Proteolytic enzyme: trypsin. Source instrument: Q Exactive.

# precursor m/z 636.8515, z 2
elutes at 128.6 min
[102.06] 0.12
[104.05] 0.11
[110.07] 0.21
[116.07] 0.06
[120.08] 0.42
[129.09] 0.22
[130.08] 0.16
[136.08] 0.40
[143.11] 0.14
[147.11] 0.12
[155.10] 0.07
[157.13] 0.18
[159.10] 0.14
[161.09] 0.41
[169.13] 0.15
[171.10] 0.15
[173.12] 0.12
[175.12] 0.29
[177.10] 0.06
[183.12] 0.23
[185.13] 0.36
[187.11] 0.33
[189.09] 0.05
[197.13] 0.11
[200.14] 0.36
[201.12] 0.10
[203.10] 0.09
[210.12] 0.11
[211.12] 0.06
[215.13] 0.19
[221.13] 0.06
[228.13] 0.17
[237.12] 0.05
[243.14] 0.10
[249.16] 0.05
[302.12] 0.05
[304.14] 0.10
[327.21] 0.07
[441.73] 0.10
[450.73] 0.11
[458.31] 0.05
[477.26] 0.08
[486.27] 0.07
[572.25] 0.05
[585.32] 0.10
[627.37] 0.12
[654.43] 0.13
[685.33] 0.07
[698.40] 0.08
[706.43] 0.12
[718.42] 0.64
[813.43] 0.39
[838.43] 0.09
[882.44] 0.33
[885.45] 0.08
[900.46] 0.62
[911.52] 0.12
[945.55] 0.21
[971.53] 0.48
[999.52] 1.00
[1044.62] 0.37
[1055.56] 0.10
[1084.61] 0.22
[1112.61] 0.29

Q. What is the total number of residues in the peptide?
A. A total of 11 residues.

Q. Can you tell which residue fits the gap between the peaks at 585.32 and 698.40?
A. Gap: 113.08 | Match: leucine or isoleucine (L/I) | Residue mass: 113.08

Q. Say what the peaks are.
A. y(2) 161.09 | b(4) 585.32 | b(5) 698.40 | b(6) 813.43 | b(7) 900.46 | b(7)++ 450.73 | b(8) 999.52 | b(9) 1112.61 | b(7)-H2O 882.44 | b(7)-H2O++ 441.73 | a(8) 971.53 | imm(E) 102.06

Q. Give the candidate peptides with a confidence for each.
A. LREWIDSVLAA
Confidence: secure

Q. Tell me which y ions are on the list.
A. y2.

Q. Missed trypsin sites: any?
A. Missed sites: 1, after R2.